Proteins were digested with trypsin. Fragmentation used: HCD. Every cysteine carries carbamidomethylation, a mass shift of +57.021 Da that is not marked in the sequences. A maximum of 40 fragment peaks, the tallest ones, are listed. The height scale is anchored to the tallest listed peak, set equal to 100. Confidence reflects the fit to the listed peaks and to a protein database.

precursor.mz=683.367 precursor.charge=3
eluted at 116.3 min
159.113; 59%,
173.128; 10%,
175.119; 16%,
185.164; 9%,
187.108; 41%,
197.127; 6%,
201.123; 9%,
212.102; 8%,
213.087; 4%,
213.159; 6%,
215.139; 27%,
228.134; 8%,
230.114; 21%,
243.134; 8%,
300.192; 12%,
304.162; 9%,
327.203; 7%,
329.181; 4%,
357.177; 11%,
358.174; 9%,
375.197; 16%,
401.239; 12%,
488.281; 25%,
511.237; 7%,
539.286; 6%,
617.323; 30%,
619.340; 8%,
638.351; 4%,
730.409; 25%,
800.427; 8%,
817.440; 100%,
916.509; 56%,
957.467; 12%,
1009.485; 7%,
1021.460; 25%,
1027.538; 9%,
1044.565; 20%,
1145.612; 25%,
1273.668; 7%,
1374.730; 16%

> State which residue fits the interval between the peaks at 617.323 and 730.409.
gap=113.086; residue=leucine or isoleucine (L/I); residue mass=113.084

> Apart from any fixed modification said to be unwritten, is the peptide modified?
No reportable modification.

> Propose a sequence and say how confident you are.
SVITSSVTQTQVSLELAER (high)

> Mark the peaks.
  159.113 a2
  173.128 internal-VT-CO
  175.119 y1
  185.164 internal-VI-CO
  187.108 b2
  197.127 internal-IT-H2O
  201.123 internal-VT
  212.102 internal-TQ-H2O
  213.159 internal-VI
  215.139 internal-IT
  228.134 internal-QV
  230.114 internal-TQ
  243.134 internal-LE
  300.192 b3
  304.162 y2
  329.181 internal-VTQ
  358.174 y3-NH3
  375.197 y3
  401.239 b4
  617.323 y5
  730.409 y6
  817.440 y7
  916.509 y8
  1027.538 y9-NH3
  1044.565 y9
  1145.612 y10
  1273.668 y11
  1374.730 y12

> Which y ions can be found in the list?
y1, y2, y3, y5, y6, y7, y8, y9, y10, y11 and y12.

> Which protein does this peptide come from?
Chemotaxis protein (B9G79_03905, A0A1Z3N5K8, Bdellovibrio bacteriovorus), residues 379 to 397.

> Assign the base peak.
Identity of m/z 817.440: y7 - the last 7 residues (SLELAER), charge 1+.

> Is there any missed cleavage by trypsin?
There are none.